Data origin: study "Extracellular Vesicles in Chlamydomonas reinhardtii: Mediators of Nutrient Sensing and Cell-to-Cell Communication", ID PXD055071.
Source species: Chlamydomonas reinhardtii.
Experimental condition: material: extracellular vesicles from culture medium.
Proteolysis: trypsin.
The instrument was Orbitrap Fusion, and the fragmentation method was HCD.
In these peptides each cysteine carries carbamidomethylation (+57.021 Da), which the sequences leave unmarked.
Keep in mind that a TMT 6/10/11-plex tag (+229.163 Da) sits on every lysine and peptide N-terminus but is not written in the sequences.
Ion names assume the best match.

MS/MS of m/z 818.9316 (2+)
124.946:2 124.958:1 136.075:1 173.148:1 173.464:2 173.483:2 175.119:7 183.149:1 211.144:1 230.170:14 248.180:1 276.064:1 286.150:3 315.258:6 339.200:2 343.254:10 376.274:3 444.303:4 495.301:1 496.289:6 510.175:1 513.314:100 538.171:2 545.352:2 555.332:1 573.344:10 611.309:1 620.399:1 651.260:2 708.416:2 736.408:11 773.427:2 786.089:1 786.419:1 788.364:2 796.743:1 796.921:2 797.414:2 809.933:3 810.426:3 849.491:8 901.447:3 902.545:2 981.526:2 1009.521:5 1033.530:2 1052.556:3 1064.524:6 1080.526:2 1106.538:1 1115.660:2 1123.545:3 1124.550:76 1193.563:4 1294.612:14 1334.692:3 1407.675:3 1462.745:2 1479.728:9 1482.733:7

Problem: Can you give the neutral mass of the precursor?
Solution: 1635.849 Da, which is the difference m/z − 1.00728 multiplied by 2.

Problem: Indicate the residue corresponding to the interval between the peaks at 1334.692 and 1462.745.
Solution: The gap comes to 128.053. The residue that fits is glutamine (Q), residue mass 128.059.

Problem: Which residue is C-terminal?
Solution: Arginine [R].

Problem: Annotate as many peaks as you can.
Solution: 175.119 y1 | 513.314 y4 | 1064.524 y8 | 1193.563 y9 | 1294.612 y10 | 343.254 b1 | 444.303 b2 | 573.344 b3 | 736.408 b4 | 849.491 b5 | 1009.521 b6 | 1124.550 b7 | 1334.692 b9 | 1462.745 b10 | 286.150 y2-NH3 | 495.301 y4-H2O | 496.289 y4-NH3 | 611.309 y5-NH3 | 555.332 b3-H2O | 1106.538 b7-H2O | 315.258 a1 | 545.352 a3 | 708.416 a4 | 981.526 a6 | 809.933 p-H2O 2+ | 810.426 p-NH3 2+ | 183.149 internal PL-CO | 211.144 internal PL | 276.064 internal CD | 339.200 internal PLQ | 136.075 imm(Y) | 230.170 tag ion

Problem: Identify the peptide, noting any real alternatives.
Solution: ITEYLCDPLQR - 99%

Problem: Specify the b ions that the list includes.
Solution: b1, b2, b3, b4, b5, b6, b7, b9 and b10.

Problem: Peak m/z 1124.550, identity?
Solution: m/z 1124.550 is due to b7, that is, the first 7 residues (ITEYLCD), charge 1+.

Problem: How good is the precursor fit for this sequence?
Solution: The error is -0.4 ppm relative to the theoretical m/z of 818.9319.

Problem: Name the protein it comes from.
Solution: Beta-adaptin appendage C-terminal subdomain domain-containing protein (CHLRE_11g478156v5, A0A2K3D8H2), residues 118 to 128.